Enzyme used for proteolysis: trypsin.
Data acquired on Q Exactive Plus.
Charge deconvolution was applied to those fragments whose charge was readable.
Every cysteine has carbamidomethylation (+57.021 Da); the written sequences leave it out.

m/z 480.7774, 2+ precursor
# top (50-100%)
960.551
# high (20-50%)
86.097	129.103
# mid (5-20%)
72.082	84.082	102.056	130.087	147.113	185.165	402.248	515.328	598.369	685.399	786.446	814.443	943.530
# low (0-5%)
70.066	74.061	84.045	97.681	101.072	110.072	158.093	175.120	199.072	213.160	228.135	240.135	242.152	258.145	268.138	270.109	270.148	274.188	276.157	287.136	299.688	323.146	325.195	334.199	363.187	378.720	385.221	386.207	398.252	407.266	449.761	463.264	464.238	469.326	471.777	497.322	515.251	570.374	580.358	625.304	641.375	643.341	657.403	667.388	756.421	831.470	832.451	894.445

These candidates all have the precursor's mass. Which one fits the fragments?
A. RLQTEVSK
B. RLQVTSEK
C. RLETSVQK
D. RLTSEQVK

Select B (RLQVTSEK). b and y ion matches: 3 for A, 10 for B, 2 for C and 2 for D.

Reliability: very strong
Fragment annotation: immonium V (72.082), immonium T (74.061), immonium E-H2O (84.045), immonium K-NH3 (84.082), immonium L/I (86.097), immonium Q (101.072), immonium E (102.056), y1-H2O+ (129.103), y1-NH3+ (130.087), y1+ (147.113), y2-H2O+ (258.145), y2+ (276.157), b5++ (299.688), b6-H2O++ (334.199), y3+ (363.187), b3+ (398.252), y4+ (464.238), a4+ (469.326), p-H2O++ (471.777), b4+ (497.322), a5+ (570.374), b5-H2O+ (580.358), b5+ (598.369), a6+ (657.403), b6-H2O+ (667.388), b6+ (685.399), y7-H2O+ (786.446), b7+ (814.443), p+ (960.551)